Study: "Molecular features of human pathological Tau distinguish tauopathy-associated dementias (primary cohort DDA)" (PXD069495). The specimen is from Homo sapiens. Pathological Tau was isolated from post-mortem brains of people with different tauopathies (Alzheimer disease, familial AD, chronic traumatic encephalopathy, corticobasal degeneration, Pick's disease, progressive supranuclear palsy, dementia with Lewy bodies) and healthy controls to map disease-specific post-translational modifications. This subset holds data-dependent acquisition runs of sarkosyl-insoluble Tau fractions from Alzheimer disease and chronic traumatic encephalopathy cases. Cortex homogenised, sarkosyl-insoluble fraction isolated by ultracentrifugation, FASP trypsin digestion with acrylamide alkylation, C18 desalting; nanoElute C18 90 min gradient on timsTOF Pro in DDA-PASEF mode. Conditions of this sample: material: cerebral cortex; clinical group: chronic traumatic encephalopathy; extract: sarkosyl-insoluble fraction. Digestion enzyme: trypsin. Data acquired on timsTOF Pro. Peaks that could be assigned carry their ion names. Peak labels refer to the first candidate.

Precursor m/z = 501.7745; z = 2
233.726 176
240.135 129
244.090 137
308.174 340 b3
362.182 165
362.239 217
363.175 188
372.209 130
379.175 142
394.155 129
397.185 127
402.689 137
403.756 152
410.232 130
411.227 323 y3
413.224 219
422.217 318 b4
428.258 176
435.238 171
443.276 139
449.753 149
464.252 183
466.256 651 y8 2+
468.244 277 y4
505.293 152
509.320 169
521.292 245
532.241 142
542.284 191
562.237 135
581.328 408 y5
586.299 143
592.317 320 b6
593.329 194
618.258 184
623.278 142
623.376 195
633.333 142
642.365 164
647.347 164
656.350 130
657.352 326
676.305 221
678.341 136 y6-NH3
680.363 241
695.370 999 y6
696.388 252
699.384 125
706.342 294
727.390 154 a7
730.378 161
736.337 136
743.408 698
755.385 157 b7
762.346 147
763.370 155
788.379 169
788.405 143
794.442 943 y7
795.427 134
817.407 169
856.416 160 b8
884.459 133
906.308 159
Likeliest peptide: AHVNLGYTK
Confidence in the match: almost certain, 99%
Other contenders: none
Molecular formula: C45H71N13O13 | Share of listed intensity explained: 36% | Bonds covered: 8 of 8 | Termini: one end was not made by the enzyme | Stretches of unproven order: none